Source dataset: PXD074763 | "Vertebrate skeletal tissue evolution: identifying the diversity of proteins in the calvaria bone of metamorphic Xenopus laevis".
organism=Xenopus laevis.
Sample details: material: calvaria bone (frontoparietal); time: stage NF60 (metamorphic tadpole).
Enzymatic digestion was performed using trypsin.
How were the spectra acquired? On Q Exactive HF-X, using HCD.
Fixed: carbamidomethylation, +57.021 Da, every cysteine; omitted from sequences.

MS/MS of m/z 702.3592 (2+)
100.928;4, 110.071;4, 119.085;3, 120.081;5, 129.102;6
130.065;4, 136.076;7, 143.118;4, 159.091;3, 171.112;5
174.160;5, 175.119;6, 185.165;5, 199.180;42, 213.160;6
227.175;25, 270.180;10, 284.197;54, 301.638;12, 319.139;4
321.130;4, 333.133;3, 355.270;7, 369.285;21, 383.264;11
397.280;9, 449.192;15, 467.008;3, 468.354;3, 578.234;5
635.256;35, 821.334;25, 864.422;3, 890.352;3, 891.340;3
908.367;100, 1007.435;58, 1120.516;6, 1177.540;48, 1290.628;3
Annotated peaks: 143.118 = LG-CO internal | 159.091 = Imm-W | 171.112 = LG internal | 175.119 = y1 | 185.165 = LV-CO internal | 199.180 = a2 | 213.160 = LV internal | 227.175 = b2 | 270.180 = GLV internal | 284.197 = b3 | 369.285 = a4 | 383.264 = LGLV internal | 397.280 = b4 | 449.192 = y4 | 578.234 = y5 | 635.256 = y6 | 821.334 = y7 | 890.352 = y8-H2O | 891.340 = y8-NH3 | 908.367 = y8 | 1007.435 = y9 | 1120.516 = y10 | 1177.540 = y11 | 1290.628 = y12
Top hit: LLGLVSWGEGCGR
Probability correct: 99%
Formula: C61H98N18O18S
Matched intensity: 87%
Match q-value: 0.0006